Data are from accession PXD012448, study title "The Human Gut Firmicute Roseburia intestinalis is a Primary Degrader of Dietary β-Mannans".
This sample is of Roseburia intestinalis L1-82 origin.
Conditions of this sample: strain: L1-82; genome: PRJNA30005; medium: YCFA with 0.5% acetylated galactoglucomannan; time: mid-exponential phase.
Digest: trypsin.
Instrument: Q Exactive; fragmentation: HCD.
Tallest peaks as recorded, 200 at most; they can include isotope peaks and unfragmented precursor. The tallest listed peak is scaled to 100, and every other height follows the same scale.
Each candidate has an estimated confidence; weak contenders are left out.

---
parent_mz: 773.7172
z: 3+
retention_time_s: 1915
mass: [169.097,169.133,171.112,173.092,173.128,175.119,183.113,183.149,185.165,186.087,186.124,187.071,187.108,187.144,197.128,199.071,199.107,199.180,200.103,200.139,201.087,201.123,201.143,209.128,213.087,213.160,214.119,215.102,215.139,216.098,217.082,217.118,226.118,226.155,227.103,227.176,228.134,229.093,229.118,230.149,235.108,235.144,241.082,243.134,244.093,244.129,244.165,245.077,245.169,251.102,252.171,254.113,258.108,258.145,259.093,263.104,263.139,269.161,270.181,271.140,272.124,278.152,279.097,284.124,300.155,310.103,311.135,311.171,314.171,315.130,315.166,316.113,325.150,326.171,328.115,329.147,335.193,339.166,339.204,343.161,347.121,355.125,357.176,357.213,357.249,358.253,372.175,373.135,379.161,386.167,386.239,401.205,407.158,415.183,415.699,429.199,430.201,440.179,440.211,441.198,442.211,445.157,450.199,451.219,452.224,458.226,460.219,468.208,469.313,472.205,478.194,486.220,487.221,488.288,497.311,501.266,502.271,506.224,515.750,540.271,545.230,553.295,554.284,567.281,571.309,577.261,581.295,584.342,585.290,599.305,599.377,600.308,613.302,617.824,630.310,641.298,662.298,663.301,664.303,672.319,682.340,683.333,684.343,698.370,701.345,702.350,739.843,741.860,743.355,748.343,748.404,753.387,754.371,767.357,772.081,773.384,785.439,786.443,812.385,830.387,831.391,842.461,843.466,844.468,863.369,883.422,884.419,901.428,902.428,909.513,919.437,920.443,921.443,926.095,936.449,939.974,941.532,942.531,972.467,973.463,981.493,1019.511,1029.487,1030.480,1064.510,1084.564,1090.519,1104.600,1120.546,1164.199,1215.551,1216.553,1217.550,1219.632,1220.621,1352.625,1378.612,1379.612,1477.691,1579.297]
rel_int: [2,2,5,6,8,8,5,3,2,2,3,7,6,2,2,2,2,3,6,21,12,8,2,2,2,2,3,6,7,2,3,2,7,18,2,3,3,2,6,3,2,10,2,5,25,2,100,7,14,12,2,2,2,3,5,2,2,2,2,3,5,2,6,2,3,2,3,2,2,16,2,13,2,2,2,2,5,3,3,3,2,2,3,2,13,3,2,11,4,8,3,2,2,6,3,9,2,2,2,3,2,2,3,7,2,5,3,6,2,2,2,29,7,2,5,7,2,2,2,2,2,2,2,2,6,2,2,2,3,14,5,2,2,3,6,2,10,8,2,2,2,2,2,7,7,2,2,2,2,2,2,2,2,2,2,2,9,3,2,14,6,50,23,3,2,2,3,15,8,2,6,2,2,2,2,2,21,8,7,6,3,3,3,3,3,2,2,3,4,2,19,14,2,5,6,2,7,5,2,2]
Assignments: 244.165 [y2] | 357.249 [y3] | 599.377 [y5] | 785.439 [y7] | 842.461 [y8] | 941.532 [y9] | 1104.600 [y10] | 1219.632 [y11] | 386.239 [b4] | 501.266 [b5] | 630.310 [b6] | 701.345 [b7] | 830.387 [b8] | 415.699 [b8²⁺] | 901.428 [b9] | 451.219 [b9²⁺] | 972.467 [b10] | 1029.487 [b11] | 1215.551 [b13] | 1378.612 [b14] | 1477.691 [b15] | 226.155 [y2-H2O] | 269.161 [b3-H2O] | 683.333 [b7-H2O] | 812.385 [b8-H2O] | 883.422 [b9-H2O] | 442.211 [b9-H2O²⁺] | 200.103 [internal-AAG] | 214.119 [internal-VGG] | 244.093 [internal-GAD] | 271.140 [internal-AAGA] | 272.124 [internal-AQ(+0.98)A] | 315.130 [internal-AGAD] | 316.113 [internal-DEA] | 329.147 [internal-Q(+0.98)AAG] | 343.161 [internal-AQ(+0.98)AA] | 372.175 [internal-EEL] | 373.135 [internal-GGEE] | 407.158 [internal-GADY] | 415.183 [internal-VDEA] | 429.199 [internal-GEEL] | 445.157 [internal-DEAQ(+0.98)] | 245.169 [y2+i] | 358.253 [y3+i] | 430.201 [internal-GEEL+i] | 502.271 [b5+i] | 702.350 [b7+i] | 786.443 [y7+i] | 831.391 [b8+i] | 843.466 [y8+i] | 844.468 [y8+2i] | 902.428 [b9+i] | 942.531 [y9+i] | 973.463 [b10+i] | 1216.553 [b13+i] | 1217.550 [b13+2i] | 1379.612 [b14+i]
Proposed sequence: GTKVDEAQ(+0.98)AAGADYVGGEELIPK, very high
Formula: C100H159N25O38; Precursor mass error: +0.9 ppm; Intensity explained: 51%; Protein's organism: Roseburia intestinalis